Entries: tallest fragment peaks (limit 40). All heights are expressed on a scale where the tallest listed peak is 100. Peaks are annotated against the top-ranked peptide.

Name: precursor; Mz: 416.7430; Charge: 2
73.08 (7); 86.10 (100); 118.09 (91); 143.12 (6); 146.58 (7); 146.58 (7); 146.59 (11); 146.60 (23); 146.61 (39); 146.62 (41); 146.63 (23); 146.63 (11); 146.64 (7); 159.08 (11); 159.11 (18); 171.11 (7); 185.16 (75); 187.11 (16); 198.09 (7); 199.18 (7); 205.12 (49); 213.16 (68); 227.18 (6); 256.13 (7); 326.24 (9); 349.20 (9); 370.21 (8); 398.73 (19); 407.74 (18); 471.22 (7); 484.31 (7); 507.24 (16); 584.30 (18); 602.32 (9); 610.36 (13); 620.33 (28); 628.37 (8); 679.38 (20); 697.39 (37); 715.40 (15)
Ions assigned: 86.10 = immonium L/I, 118.09 = y1, 143.12 = int IG-CO, 159.08 = int GT, 171.11 = int IG, 185.16 = a2, 187.11 = y2-H2O, 199.18 = int LI-CO, 205.12 = y2, 213.16 = b2, 227.18 = int LI, 326.24 = b3, 407.74 = p-H2O 2+, 484.31 = b5, 507.24 = y6, 602.32 = y7-H2O, 610.36 = b7-H2O, 620.33 = y7, 628.37 = b7, 697.39 = b8-H2O, 715.40 = b8
ID: VLIGTGSSV - firm, 99%
Mods: none
Chemical formula: C36H65N9O13
Source protein: Tetratricopeptide repeat protein 38 (TTC38, Q5R3I4)
Position in protein: 75-83
Taxon: Homo sapiens
Precursor neutral mass: 831.471 Da
Stretches of unproven order: V1-L2, G4-T5, G6-S7

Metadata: Sample origin: Homo sapiens. Sample details: run type: fraction series; strain: SK-N-MC expressing HLA-A*02:01; material: cells; health: Ewing sarcoma; treatment: interferon gamma; dose: 100 IU/mL; time: 24 h; extract: HLA class I peptides (bb7.2 immunoprecipitation); fraction: 5. The experiment did not involve protease digestion of the sample. Run on Orbitrap Fusion, fragmented with HCD.